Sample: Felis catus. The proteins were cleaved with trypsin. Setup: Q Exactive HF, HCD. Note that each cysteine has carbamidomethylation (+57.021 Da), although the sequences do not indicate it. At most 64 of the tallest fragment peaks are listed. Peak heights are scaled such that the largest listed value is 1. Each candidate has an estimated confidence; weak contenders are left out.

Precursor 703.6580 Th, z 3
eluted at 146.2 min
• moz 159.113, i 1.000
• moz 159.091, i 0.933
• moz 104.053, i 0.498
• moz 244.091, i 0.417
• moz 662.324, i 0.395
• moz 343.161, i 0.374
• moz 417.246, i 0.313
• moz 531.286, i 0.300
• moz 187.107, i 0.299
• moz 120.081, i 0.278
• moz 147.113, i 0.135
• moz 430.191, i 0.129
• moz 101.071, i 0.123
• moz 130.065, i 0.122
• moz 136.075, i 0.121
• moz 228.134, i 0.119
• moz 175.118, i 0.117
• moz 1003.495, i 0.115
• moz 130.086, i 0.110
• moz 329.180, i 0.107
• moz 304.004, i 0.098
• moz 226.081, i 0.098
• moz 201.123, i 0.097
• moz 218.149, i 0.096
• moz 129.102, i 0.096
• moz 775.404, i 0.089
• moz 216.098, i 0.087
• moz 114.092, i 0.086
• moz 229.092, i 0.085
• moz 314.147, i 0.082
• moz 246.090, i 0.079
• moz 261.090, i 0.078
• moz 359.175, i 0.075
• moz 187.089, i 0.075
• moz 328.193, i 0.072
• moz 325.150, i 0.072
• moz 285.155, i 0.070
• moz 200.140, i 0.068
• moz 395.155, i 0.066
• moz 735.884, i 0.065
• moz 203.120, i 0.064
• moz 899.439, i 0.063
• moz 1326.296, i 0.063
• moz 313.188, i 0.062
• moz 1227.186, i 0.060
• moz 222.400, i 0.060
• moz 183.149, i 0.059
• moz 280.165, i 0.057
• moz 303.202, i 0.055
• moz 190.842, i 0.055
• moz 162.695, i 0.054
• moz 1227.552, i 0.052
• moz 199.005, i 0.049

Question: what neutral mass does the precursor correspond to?
Neutral mass: 2107.952 Da; formula: (m/z − 1.00728) × 3.

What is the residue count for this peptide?
Peptide length = 18 residues.

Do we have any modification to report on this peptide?
No modification to report.

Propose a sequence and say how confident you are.
SVNEVMEWMNNLMNAQAK
P(correct): 99%
Other contenders: none in contention

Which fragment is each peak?
a2 159.113
Imm-W 159.091
Imm-M 104.053
int NE 244.091
y6 662.324
int VNE 343.161
y4 417.246
y5 531.286
b2 187.107
y1 147.113
b4 430.191
Imm-Q 101.071
int NL 228.134
y9 1003.495
y1-NH3 130.086
y3-NH3 329.180
int NE-H2O 226.081
y2-NH3 201.123
y2 218.149
y1-H2O 129.102
y7 775.404
int NE-CO 216.098
int NN 229.092
int NAQ 314.147
int MN 246.090
int ME 261.090
int NLM 359.175
int VNE-H2O 325.150
y2-H2O 200.140